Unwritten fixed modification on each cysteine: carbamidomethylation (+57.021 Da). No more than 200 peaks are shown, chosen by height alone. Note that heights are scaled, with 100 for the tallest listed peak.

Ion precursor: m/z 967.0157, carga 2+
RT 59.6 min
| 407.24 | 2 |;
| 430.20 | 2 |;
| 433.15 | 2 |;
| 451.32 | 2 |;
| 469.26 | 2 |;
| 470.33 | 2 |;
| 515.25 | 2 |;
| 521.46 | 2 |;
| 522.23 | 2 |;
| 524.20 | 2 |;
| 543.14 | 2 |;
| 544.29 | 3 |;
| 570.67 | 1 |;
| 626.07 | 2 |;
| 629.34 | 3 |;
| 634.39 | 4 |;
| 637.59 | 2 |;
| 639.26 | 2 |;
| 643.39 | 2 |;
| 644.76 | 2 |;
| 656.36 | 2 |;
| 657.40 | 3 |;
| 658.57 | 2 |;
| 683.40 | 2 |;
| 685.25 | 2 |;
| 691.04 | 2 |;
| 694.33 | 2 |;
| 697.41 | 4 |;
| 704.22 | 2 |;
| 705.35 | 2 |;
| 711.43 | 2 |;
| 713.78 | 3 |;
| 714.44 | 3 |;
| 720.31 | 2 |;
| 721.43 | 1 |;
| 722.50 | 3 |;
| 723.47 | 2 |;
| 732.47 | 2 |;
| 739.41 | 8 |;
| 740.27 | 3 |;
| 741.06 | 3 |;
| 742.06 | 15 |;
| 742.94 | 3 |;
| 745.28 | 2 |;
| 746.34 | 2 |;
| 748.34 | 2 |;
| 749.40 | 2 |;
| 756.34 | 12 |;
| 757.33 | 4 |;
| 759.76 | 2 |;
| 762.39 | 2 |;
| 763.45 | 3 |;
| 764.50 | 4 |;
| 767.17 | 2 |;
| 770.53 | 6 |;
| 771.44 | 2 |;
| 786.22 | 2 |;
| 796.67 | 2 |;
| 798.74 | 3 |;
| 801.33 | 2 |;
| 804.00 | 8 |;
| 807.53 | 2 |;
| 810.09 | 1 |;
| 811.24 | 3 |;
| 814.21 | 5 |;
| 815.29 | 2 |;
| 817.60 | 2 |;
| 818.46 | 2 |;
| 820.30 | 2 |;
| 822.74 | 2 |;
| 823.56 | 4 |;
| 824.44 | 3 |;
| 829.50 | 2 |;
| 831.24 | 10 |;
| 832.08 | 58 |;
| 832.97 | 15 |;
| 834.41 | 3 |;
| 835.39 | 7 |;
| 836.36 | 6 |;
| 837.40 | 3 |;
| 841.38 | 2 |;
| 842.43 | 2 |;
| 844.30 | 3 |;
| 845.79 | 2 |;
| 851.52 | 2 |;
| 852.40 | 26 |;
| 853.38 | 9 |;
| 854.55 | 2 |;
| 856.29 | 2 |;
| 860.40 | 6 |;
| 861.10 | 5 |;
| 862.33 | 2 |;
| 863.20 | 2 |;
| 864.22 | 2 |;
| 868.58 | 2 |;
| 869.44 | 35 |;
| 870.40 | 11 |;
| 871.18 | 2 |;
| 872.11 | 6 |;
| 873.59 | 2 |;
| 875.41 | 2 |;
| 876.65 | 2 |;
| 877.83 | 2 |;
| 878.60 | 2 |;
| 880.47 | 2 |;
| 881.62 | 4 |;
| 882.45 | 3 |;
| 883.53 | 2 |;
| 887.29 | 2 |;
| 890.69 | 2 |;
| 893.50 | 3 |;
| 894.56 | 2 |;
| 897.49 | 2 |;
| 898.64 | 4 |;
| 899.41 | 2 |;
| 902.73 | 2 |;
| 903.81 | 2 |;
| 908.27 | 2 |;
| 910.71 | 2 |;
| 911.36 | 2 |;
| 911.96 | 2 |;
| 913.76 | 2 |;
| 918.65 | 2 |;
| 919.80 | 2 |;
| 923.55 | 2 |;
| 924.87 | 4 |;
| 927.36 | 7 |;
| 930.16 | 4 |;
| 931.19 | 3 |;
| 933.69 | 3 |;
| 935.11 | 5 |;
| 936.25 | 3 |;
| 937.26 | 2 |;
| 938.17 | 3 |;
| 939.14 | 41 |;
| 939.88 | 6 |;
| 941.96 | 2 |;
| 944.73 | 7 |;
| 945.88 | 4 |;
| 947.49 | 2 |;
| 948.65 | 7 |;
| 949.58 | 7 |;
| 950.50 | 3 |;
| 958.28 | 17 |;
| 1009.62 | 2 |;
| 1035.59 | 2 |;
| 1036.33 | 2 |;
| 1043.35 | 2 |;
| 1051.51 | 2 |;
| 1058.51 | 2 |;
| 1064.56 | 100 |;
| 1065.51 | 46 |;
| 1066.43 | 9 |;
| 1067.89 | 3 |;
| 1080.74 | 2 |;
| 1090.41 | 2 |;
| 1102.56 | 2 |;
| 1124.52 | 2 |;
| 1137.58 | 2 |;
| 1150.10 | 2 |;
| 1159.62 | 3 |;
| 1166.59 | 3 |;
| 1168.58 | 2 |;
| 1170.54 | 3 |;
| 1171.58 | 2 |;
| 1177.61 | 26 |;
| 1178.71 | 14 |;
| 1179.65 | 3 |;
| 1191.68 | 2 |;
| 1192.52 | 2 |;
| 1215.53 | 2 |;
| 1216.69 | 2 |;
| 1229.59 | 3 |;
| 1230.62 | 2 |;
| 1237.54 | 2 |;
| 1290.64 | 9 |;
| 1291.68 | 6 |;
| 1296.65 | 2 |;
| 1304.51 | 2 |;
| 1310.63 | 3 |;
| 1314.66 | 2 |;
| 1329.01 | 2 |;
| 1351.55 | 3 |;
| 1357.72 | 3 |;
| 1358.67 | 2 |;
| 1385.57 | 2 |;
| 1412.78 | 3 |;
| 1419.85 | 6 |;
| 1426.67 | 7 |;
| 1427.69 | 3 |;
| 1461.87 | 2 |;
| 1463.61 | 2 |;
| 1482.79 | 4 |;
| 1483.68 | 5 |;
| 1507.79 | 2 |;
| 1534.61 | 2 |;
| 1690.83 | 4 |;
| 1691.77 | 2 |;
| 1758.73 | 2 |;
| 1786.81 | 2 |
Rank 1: VNWNEILPGFEINFIK
How sure: 0.99
Modified residues: none; Molecular formula: C93H137N21O24; Precursor error: +1.2 ppm; Cleavages seen: 8 of 15; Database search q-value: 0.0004
Interpreted peaks: 634.39 y5 | 763.45 y6 | 1064.56 y9 | 1177.61 y10 | 1290.64 y11 | 1419.85 y12 | 643.39 b5 | 756.34 b6 | 869.44 b7 | 1170.54 b10 | 1412.78 b12 | 1786.81 b15 | 893.50 y7-NH3 | 1159.62 y10-H2O | 739.41 b6-NH3 | 852.40 b7-NH3 | 841.38 a7 | 958.28 prec-H2O++ | 740.27 b6-NH3 isotope | 757.33 b6 isotope | 853.38 b7-NH3 isotope | 870.40 b7 isotope | 894.56 y7-NH3 isotope | 1065.51 y9 isotope | 1171.58 b10 isotope | 1178.71 y10 isotope | 1291.68 y11 isotope

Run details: Recorded for this sample: run type: standard; material: synthetic tryptic peptide pool. The instrument in this experiment was Orbitrap Fusion ETD; ions were fragmented by CID. The fragment scans are low resolution (about ±0.5 m/z). No biological sample was used; the peptides were synthesised.